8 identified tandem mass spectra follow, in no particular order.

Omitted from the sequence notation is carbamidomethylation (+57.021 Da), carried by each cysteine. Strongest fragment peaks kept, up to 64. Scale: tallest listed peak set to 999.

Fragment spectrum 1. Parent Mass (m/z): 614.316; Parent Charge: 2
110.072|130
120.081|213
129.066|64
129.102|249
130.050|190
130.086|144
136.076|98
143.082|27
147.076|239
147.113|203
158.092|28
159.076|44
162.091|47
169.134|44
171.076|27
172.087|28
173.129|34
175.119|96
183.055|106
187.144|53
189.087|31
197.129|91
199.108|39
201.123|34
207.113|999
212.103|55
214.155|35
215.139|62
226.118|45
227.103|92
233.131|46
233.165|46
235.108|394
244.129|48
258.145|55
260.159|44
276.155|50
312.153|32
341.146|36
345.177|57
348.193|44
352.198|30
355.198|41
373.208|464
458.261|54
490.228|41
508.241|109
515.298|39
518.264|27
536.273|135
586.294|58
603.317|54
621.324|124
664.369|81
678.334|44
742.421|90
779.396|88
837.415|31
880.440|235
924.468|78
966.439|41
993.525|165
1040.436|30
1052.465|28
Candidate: SFLTDKYPEK
Conf.: high, 99%
Calculated mass: 1226.6183 Da | Order not shown by the fragments: S1-F2
Marked peaks: y1 (147.113); y2 (276.155); y3 (373.208); y4 (536.273); y5 (664.369); y6 (779.396); y7 (880.440); y8 (993.525); b2 (235.108); b3 (348.193); y1-H2O (129.102); y1-NH3 (130.086); y2-H2O (258.145); y3-H2O (355.198); y4-H2O (518.264); b7-H2O (837.415); a2 (207.113); LT-CO internal (187.144); LT-H2O internal (197.129); PE-CO internal (199.108); LT internal (215.139); PE internal (227.103); DK internal (244.129); TDK internal (345.177); LTDK internal (458.261); TDKY internal (508.241); immonium F (120.081); immonium Y (136.076)

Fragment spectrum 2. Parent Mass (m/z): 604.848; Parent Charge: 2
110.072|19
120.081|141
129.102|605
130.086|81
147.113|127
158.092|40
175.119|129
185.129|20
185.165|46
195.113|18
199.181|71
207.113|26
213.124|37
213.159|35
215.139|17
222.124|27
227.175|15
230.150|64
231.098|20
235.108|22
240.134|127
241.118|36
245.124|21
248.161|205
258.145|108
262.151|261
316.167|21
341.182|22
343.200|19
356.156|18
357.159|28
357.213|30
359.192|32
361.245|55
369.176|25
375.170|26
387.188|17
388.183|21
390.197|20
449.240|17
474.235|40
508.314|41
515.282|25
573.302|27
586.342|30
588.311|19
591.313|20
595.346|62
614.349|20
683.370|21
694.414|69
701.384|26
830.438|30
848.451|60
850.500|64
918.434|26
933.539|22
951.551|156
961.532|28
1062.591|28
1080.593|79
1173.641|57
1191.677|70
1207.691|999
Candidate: KETGVVSFITK
Conf.: high, 99%
Calculated mass: 1207.6812 Da | Order not shown by the fragments: G4-V5
Marked peaks: y1 (147.113); y2 (248.161); y3 (361.245); y4 (508.314); y5 (595.346); y6 (694.414); y8 (850.500); y9 (951.551); y10 (1080.593); b2 (258.145); b3 (359.192); b5 (515.282); b6 (614.349); b7 (701.384); b8 (848.451); b9 (961.532); b10 (1062.591); y1-H2O (129.102); y1-NH3 (130.086); y9-H2O (933.539); b2-H2O (240.134); b2-NH3 (241.118); b3-H2O (341.182); b7-H2O (683.370); b8-H2O (830.438); a2 (230.150); GVVS internal (343.200); TGVV internal (357.213); ETGV internal (387.188); SFIT internal (449.240); immonium F (120.081)

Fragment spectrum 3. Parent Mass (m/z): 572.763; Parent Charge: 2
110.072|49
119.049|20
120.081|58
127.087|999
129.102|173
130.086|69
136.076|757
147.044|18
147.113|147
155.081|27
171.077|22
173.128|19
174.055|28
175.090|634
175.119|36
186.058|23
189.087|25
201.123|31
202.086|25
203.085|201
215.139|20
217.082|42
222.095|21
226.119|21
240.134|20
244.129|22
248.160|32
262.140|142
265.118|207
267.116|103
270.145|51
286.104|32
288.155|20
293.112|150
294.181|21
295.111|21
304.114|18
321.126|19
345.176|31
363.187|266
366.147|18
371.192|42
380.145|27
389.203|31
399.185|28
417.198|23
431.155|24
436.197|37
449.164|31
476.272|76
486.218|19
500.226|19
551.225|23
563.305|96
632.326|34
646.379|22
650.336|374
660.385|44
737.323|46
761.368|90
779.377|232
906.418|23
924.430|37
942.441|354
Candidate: AMYESSLTDK
Conf.: high, 99%
Calculated mass: 1143.5118 Da | Order not shown by the fragments: A1-M2
Marked peaks: y1 (147.113); y2 (262.140); y3 (363.187); y4 (476.272); y5 (563.305); y6 (650.336); y7 (779.377); y8 (942.441); b2 (203.085); b3 (366.147); y1-H2O (129.102); y1-NH3 (130.086); y2-H2O (244.129); y3-H2O (345.176); y6-H2O (632.326); y7-H2O (761.368); y8-H2O (924.430); a2 (175.090); SL-CO internal (173.128); ES-CO internal (189.087); SL internal (201.123); LT internal (215.139); ES internal (217.082); YE-CO internal (265.118); MY-CO internal (267.116); SSL-H2O internal (270.145); ESS-H2O internal (286.104); SSL internal (288.155); YE internal (293.112); MY internal (295.111); ESS internal (304.114); YES internal (380.145); SSLT internal (389.203); ESSL internal (417.198); immonium Y (136.076)

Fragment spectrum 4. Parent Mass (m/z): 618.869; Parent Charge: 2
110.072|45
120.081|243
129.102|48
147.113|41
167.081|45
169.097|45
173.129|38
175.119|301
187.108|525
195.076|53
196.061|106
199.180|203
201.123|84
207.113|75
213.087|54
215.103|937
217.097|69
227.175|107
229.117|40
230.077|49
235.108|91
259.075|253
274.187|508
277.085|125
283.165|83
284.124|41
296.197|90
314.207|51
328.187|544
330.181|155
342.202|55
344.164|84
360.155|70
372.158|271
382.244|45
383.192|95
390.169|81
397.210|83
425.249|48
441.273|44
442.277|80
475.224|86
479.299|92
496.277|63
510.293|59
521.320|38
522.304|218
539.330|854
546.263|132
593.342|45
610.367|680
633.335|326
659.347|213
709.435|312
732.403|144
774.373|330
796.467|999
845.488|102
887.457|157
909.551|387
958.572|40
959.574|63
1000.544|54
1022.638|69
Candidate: DVLLSVAPPGLR
Conf.: high, 99%
Calculated mass: 1235.7238 Da | Order not shown by the fragments: D1-V2, P9-L11
Marked peaks: y1 (175.119); y4 (442.277); y5 (539.330); y6 (610.367); y7 (709.435); y8 (796.467); y9 (909.551); y10 (1022.638); b2 (215.103); b3 (328.187); b4 (441.273); y4-NH3 (425.249); y5-NH3 (522.304); y6-NH3 (593.342); b5-H2O (510.293); a2 (187.108); AP internal (169.097); LS-CO internal (173.129); LL-CO internal (199.180); LS internal (201.123); LL internal (227.175); LLS-H2O internal (296.197); LLS internal (314.207)

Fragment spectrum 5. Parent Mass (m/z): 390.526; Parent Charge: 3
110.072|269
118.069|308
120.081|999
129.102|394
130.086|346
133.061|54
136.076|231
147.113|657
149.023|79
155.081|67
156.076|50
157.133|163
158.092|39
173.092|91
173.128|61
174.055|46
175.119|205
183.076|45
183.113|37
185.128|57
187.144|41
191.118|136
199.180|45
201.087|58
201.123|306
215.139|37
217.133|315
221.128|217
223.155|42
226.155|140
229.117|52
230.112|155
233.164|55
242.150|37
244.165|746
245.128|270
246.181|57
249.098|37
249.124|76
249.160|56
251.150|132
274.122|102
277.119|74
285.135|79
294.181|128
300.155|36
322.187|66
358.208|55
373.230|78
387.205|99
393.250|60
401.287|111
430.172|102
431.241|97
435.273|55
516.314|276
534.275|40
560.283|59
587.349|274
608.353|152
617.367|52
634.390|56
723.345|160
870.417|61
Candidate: VEAFYEHFK
Conf.: high, 99%
Calculated mass: 1168.5553 Da | Order not shown by the fragments: V1-E2
Marked peaks: y1 (147.113); y2 (294.181); y3 (431.241); y4 (560.283); y5 (723.345); y6 (870.417); b2 (229.117); b3 (300.155); y1-H2O (129.102); y1-NH3 (130.086); a2 (201.123); YEH internal (430.172); immonium H (110.072); immonium F (120.081); immonium Y (136.076)

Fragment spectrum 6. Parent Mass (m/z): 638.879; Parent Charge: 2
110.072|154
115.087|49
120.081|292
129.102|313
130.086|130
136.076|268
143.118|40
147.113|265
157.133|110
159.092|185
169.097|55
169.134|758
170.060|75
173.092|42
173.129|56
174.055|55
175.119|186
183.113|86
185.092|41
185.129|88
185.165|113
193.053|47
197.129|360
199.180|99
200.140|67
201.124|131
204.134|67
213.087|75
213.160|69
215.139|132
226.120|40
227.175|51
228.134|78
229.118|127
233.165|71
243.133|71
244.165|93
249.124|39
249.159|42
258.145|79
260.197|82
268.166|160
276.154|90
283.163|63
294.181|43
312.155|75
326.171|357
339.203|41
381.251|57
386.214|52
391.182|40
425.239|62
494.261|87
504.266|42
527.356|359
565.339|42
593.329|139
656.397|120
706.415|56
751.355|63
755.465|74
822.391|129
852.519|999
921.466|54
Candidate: LDPVPVEPAVLK
Conf.: high, 99%
Calculated mass: 1275.7438 Da | Order not shown by the fragments: L1-D2, P8-V10
Marked peaks: y1 (147.113); y2 (260.197); y5 (527.356); y6 (656.397); y7 (755.465); y8 (852.519); b2 (229.118); b3 (326.171); b4 (425.239); y1-H2O (129.102); y1-NH3 (130.086); a2 (201.124); PAV internal (268.166); PVP internal (294.181); DPV internal (312.155); PAVL internal (381.251); PVEPA internal (494.261); PVEPAV internal (593.329)

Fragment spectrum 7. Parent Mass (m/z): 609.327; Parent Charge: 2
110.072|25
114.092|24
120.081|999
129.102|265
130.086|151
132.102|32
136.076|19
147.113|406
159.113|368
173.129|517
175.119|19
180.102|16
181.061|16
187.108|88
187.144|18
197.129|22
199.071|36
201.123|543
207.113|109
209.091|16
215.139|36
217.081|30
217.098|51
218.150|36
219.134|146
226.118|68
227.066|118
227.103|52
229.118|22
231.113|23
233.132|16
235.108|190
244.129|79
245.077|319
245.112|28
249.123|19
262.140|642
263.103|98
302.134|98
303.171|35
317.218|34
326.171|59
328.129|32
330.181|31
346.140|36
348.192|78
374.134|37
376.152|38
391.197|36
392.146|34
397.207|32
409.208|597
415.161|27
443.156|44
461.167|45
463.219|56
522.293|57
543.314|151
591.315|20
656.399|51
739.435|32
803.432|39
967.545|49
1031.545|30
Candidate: SVDLM[Oxidation]LPEVAK
Conf.: high, 99%
Calculated mass: 1216.6373 Da | Order not shown by the fragments: S1-V2, P7-E8
Marked peaks: y1 (147.113); y2 (218.150); y3 (317.218); y5 (543.314); y6 (656.399); y7 (803.432); y9 (1031.545); b2 (187.108); b3 (302.134); y1-H2O (129.102); y1-NH3 (130.086); y2-NH3 (201.123); y7-CH4SO (739.435); y9-CH4SO (967.545); b4-H2O (397.207); a2 (159.113); PEV internal (326.171); DLM[Oxidation] internal (376.152)

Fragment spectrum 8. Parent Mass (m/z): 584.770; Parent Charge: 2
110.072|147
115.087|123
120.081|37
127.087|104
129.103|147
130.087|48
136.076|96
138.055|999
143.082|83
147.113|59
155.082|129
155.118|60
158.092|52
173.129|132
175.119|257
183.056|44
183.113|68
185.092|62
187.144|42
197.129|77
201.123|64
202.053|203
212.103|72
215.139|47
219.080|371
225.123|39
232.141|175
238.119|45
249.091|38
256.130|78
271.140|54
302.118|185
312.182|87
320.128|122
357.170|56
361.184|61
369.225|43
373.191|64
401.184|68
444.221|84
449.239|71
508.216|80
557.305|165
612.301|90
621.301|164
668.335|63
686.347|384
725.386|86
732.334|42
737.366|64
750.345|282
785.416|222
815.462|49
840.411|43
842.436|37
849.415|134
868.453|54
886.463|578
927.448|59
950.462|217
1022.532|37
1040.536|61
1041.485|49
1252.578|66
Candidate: AM[Oxidation]TVEIM[Oxidation]EGR
Conf.: high, 99%
Calculated mass: 1167.5264 Da | Order not shown by the fragments: A1-M2
Marked peaks: y1 (175.119); y2 (232.141); y3 (361.184); y4 (508.216); y5 (621.301); y6 (750.345); y7 (849.415); y8 (950.462); b2 (219.080); b3 (320.128); y1-NH3 (158.092); y4-CH4SO (444.221); y5-CH4SO (557.305); y6-CH4SO (686.347); y6-H2O (732.334); y7-CH4SO (785.416); y8-CH4SO (886.463); b2-CH4SO (155.082); b3-CH4SO (256.130); b3-H2O (302.118); b4-H2O (401.184)

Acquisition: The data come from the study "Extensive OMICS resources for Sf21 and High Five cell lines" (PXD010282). Species listed for the study: Spodoptera frugiperda and Trichoplusia ni. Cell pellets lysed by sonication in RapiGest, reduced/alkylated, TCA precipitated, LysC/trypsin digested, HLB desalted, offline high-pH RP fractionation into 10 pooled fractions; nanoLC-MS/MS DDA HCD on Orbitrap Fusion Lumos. Digest: trypsin. Fragments with a clear isotope pattern were recalculated as singly charged ions.